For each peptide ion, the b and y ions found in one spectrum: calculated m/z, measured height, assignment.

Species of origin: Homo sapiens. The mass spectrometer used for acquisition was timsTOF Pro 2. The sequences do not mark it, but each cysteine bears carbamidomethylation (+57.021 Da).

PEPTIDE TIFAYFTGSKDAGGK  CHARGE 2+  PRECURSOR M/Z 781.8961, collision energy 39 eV
<peaks>
215.1390 72 "b2"
261.1557 65 "y3"
332.1928 41 "y4"
362.2074 81 "b3"
433.2445 100 "b4"
575.3148 33 "y6"
596.3079 76 "b5"
662.3468 72 "y7"
719.3682 85 "y8"
820.4159 87 "y9"
844.4240 39 "b7"
967.4843 50 "y10"
1130.5476 45 "y11"
1201.5848 89 "y12"
1231.5994 29 "b11"
1302.6365 36 "b12"
1348.6532 47 "y13"
1359.6580 46 "b13"
1416.6794 14 "b14"
</peaks>

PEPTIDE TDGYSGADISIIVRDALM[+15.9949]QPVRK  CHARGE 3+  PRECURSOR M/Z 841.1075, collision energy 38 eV
<peaks>
274.1034 71 "b3"
437.1667 64 "b4"
524.1987 71 "b5"
721.4190 49 "y12(2+)"
821.4771 73 "y14(2+)"
958.5502 100 "y8"
971.0511 90 "y17(2+)"
999.5619 47 "y18(2+)"
1043.0779 51 "y19(2+)"
1124.6095 87 "y20(2+)"
1153.1202 57 "y21(2+)"
1210.6338 34 "y22(2+)"
</peaks>

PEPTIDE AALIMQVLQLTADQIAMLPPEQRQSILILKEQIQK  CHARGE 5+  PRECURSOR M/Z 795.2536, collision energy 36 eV
<peaks>
256.1656 38 "b3"
369.2496 27 "b4"
500.2901 16 "b5"
516.3140 71 "y4"
556.8555 42 "y9(2+)"
628.3487 37 "b6"
645.3566 19 "y5"
727.4171 29 "b7"
773.4516 24 "y6"
840.5012 100 "b8"
886.5356 36 "y7"
927.5440 28 "y15(2+)"
968.5598 26 "b9"
999.6197 17 "y8"
1024.5968 97 "y17(2+)"
1081.6438 30 "b10"
1112.7037 18 "y9"
1146.6591 3 "y19(2+)"
1182.6915 27 "b11"
1312.8198 12 "y11"
1368.7555 14 "b13"
1446.3048 22 "y25(2+)"
</peaks>

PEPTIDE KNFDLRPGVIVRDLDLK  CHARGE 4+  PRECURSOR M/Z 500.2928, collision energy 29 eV
<peaks>
260.1969 66 "y2"
375.2238 90 "y3"
387.7165 90 "b6(2+)"
488.3079 100 "y4"
505.2405 88 "b4"
514.2878 74 "b9(2+)"
603.3348 65 "y5"
618.3246 18 "b5"
698.4146 89 "b12(2+)"
747.4617 78 "y13(2+)"
759.4359 62 "y6"
804.9752 90 "y14(2+)"
869.9836 18 "b15(2+)"
871.4785 49 "b7"
971.5884 76 "y8"
</peaks>

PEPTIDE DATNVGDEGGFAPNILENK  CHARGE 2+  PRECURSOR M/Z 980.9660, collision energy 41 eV
<peaks>
261.1557 45 "y2"
288.1190 41 "b3"
390.1983 45 "y3"
402.1619 100 "b4"
501.2303 57 "b5"
503.2824 40 "y4"
558.2518 45 "b6"
673.2787 24 "b7"
730.4094 36 "y6"
802.3214 18 "b8"
827.4622 99 "y7"
859.3428 52 "b9"
898.4993 31 "y8"
916.3643 21 "b10"
1045.5676 46 "y9"
1063.4327 31 "b11"
1102.5891 41 "y10"
1134.4698 45 "b12"
1159.6106 60 "y11"
1288.6532 24 "y12"
1458.6495 17 "b15"
1460.7017 10 "y14"
1559.7700 14 "y15"
1571.7336 33 "b16"
</peaks>

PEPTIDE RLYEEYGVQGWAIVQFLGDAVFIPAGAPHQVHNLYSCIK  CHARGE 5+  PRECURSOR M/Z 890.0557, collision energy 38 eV
<peaks>
598.2908 74 "b10(2+)"
691.3304 75 "b11(2+)"
726.8489 76 "b12(2+)"
847.9252 50 "y15(2+)"
896.4516 91 "y16(2+)"
896.9545 100 "b15(2+)"
897.4499 51 "y7"
952.9936 99 "y17(2+)"
1010.4942 87 "b8"
1026.5278 62 "y18(2+)"
1027.0308 90 "b17(2+)"
1133.5771 18 "y9"
1148.5735 60 "b20(2+)"
1195.5742 40 "b10"
1197.6047 69 "y22(2+)"
1412.2289 62 "b25(2+)"
</peaks>

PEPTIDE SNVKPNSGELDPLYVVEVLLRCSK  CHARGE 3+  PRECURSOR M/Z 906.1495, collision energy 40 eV
<peaks>
301.1506 59 "b3"
429.2456 33 "b4"
457.2223 54 "b9(2+)"
502.7815 41 "y8(2+)"
550.2766 80 "y4"
619.8042 100 "b12(2+)"
663.3607 48 "y5"
683.3816 60 "y11(2+)"
776.4447 68 "y6"
784.3948 51 "b8"
788.4500 56 "y13(2+)"
845.9634 69 "y14(2+)"
913.4374 66 "b9"
921.4677 66 "b17(2+)"
967.0268 54 "y16(2+)"
971.0018 88 "b18(2+)"
1004.5557 41 "y8"
1039.0536 65 "y18(2+)"
1096.0750 17 "y19(2+)"
1141.5483 34 "b11"
1144.6014 53 "y20(2+)"
1162.1365 48 "b21(2+)"
1258.1831 59 "y22(2+)"
</peaks>

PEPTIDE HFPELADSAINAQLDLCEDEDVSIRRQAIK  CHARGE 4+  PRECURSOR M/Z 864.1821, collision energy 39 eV
<peaks>
405.6927 39 "b7(2+)"
511.2299 45 "b4"
541.2693 46 "b10(2+)"
598.2908 66 "b11(2+)"
624.3140 59 "b5"
697.8386 34 "b13(2+)"
715.3915 58 "y12(2+)"
754.3806 92 "b14(2+)"
859.9282 48 "y14(2+)"
897.4101 25 "b8"
916.4702 35 "y15(2+)"
968.4472 52 "b9"
973.9836 32 "y16(2+)"
1030.5256 71 "y17(2+)"
1081.5312 32 "b10"
1094.5549 40 "y18(2+)"
1130.0735 100 "y19(2+)"
1187.0950 39 "y20(2+)"
1195.5742 44 "b11"
1243.6370 46 "y21(2+)"
1266.6113 49 "b12"
</peaks>

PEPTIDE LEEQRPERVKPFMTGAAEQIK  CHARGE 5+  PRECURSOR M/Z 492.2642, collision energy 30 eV
<peaks>
372.1765 52 "b3"
388.2554 58 "y3"
517.2980 59 "y4"
519.7700 69 "b8(2+)"
588.3351 24 "y5"
633.3517 36 "b10(2+)"
656.3362 34 "b5"
659.3723 44 "y6"
681.8781 100 "b11(2+)"
716.3937 40 "y7"
755.4122 29 "b12(2+)"
817.4414 25 "y8"
820.9325 43 "b13(2+)"
899.9670 26 "b15(2+)"
935.4857 29 "b16(2+)"
1095.5503 41 "y10"
1137.6011 26 "b9"
1192.6030 26 "y11"
</peaks>